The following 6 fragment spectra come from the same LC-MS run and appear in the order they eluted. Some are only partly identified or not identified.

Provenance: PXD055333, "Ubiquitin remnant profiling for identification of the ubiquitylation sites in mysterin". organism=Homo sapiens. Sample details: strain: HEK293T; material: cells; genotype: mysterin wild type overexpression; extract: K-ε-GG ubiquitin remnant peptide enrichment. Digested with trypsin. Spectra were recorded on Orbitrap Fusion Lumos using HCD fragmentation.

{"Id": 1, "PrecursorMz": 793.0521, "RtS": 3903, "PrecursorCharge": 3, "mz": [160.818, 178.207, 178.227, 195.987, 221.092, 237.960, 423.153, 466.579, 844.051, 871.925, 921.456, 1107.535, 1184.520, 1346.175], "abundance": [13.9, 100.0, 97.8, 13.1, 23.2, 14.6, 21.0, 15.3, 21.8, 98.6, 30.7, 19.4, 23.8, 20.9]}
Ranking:
  YGSDIVPFSKVDEEQMK[+114.0429]YK - 0.80
  YGSDIVPFSKVDEEQMKYK[+114.0429] - 0.05
Marked peaks (best match): 871.925 -> y13++, 921.456 -> y14++, 1184.520 -> y8, 221.092 -> b2, 423.153 -> b4, 1107.535 -> y18++

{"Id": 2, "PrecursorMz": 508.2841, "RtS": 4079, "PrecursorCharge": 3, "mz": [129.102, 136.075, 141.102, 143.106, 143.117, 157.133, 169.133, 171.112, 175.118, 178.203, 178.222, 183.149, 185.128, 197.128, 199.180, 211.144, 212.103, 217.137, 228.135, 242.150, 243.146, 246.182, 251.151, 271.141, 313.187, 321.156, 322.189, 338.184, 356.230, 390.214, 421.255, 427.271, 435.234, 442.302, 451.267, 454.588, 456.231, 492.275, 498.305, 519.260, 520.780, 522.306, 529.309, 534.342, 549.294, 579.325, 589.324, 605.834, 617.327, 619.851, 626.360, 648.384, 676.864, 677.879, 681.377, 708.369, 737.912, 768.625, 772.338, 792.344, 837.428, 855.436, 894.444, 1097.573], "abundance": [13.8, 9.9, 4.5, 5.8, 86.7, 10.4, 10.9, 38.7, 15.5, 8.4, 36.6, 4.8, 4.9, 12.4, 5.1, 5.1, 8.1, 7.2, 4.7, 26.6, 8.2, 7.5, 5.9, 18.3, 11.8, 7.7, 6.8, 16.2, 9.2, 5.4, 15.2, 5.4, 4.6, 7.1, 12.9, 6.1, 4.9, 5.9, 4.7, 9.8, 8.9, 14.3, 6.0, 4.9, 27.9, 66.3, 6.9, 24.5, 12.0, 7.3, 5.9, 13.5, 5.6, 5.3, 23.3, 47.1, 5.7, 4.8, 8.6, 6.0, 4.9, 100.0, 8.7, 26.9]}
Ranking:
  GLAAIK[+114.0429]FEGAIYR - 0.99
Molecular formula: C70H111N19O19 | Theoretical neutral mass: 1521.8304 Da
Marked peaks: 855.436 -> y7, 143.117 -> a2, 579.325 -> y5, 708.369 -> y6, 171.112 -> b2, 549.294 -> y8++, 1097.573 -> y8, 242.150 -> b3, 605.834 -> y9++, 338.184 -> y2, 175.118 -> y1, 522.306 -> y4, 451.267 -> y3, 313.187 -> b4, 157.133 -> internal LA-CO, 136.075 -> Y immonium, 519.260 -> internal K[+114.0429]FE, 356.230 -> internal IK[+114.0429], 321.156 -> y2-NH3, 492.275 -> b9-H2O++, 676.864 -> y11++, 390.214 -> internal K[+114.0429]F, 185.128 -> internal LA, 837.428 -> y7-H2O, 498.305 -> internal AAIK[+114.0429]

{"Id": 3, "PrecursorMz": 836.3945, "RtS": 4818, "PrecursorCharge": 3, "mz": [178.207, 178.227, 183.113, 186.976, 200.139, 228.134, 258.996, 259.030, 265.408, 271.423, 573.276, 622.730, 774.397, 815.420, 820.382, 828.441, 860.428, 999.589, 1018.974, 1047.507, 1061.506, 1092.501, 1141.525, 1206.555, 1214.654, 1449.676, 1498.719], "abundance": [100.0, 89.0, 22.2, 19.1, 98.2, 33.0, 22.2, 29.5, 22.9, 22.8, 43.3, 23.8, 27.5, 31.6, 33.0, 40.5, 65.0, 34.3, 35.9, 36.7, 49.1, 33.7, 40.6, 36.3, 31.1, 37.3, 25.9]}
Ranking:
  NIDQC[+57.0215]SEIVK[+114.0429]C[+57.0215]SVSSLGFNVH - 0.90
Molecular formula: C104H167N31O37S2 | Theoretical neutral mass: 2506.1581 Da
Marked peaks: 200.139 -> a2, 860.428 -> y8, 573.276 -> y5, 1206.555 -> y11, 1018.974 -> y17++, 228.134 -> b2, 774.397 -> y13++

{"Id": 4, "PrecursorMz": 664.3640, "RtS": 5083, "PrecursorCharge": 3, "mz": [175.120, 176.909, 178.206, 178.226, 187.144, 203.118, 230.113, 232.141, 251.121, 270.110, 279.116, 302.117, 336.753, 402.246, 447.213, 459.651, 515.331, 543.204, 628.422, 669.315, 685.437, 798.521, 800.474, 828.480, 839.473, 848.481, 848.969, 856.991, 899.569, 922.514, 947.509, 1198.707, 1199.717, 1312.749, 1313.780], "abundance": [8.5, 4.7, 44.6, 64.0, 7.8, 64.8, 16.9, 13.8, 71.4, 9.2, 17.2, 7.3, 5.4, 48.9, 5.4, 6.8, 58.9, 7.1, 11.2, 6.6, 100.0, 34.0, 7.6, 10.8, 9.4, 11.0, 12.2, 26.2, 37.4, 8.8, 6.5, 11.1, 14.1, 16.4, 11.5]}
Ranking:
  FMGTELNGK[+114.0429]TLGILGLGR - 0.99
Molecular formula: C87H147N25O26S | Theoretical neutral mass: 1990.0670 Da
Marked peaks: 685.437 -> y7, 251.121 -> a2, 515.331 -> y5, 402.246 -> y4, 899.569 -> y9, 798.521 -> y8, 856.991 -> y16++, 279.116 -> b2, 232.141 -> y2, 628.422 -> y6, 848.481 -> y16-NH3++, 828.480 -> y15++, 922.514 -> y17++, 175.120 -> y1

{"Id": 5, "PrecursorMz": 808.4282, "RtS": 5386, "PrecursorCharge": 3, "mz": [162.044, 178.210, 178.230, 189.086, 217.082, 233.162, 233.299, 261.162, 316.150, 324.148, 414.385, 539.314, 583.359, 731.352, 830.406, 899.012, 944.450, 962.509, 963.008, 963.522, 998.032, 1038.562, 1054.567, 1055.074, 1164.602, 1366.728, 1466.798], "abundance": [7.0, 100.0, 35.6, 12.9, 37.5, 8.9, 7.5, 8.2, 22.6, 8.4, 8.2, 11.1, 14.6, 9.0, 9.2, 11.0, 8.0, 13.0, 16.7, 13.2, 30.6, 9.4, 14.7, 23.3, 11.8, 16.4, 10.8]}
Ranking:
  SEVLAEESIVC[+57.0215]LQK[+114.0429]ALNHLR - 0.90
Molecular formula: C103H175N31O34S | Theoretical neutral mass: 2422.2638 Da
Marked peaks: 217.082 -> b2, 998.032 -> y16++, 1055.074 -> y17++ M+1, 316.150 -> b3, 963.008 -> y15++ M+1, 1366.728 -> y10, 1054.567 -> y17++, 962.509 -> y15++, 189.086 -> a2, 539.314 -> y4

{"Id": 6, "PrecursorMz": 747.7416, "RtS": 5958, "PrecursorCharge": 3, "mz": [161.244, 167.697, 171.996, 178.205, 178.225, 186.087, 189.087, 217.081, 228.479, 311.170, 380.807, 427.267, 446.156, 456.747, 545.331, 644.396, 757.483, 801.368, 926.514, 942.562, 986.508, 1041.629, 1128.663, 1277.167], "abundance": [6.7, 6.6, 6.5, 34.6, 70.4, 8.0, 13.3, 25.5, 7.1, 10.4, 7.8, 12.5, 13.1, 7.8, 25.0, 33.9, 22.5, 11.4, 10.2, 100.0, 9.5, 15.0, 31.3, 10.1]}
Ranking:
  SENDLK[+114.0429]ALQSVGQIVGEVLK - 0.90
Molecular formula: C96H165N27O34 | Theoretical neutral mass: 2240.2012 Da
Marked peaks: 942.562 -> y9, 644.396 -> y6, 1128.663 -> y11, 217.081 -> b2, 545.331 -> y5, 757.483 -> y7, 1041.629 -> y10, 189.087 -> a2, 446.156 -> b4, 427.267 -> internal LK[+114.0429]A, 801.368 -> b6, 186.087 -> internal GQ